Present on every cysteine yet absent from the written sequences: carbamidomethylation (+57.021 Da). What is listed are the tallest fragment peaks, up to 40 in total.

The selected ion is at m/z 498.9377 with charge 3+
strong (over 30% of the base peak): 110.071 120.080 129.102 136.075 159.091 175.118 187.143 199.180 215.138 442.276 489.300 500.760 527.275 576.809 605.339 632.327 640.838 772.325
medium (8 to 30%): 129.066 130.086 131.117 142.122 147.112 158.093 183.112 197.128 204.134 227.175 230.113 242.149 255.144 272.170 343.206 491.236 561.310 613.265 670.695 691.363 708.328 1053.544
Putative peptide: LTQVLN[Ammonia-loss]THYVAPR - medium, 70%
Precursor neutral mass: 1493.791 Da
Assigned peaks: 175.118 [y1 +R]; 272.170 [y2 +P]; 343.206 [y3 +A]; 442.276 [y4 +V]; 605.339 [y5 +Y]; 640.838 [y11²⁺]; 691.363 [y12²⁺ +T]; 215.138 [b2 +LT]; 527.275 [b9²⁺]; 576.809 [b10²⁺ +V]; 158.093 [y1-NH3]; 255.144 [y2-NH3]; 632.327 [y11-NH3²⁺]; 197.128 [b2-H2O]; 187.143 [a2]; 230.113 [int TQ]; 110.071 [immonium H]; 136.075 [immonium Y]

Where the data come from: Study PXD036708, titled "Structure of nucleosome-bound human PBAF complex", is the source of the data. The sample was prepared from Homo sapiens. Sample details: strain: Expi293F; material: purified recombinant PBAF complex bound to acetylated nucleosome; treatment: DSS cross-linking with ADP-BeF3. Enzymatic digestion was performed using trypsin. Acquisition details: instrument Q Exactive, fragmentation HCD.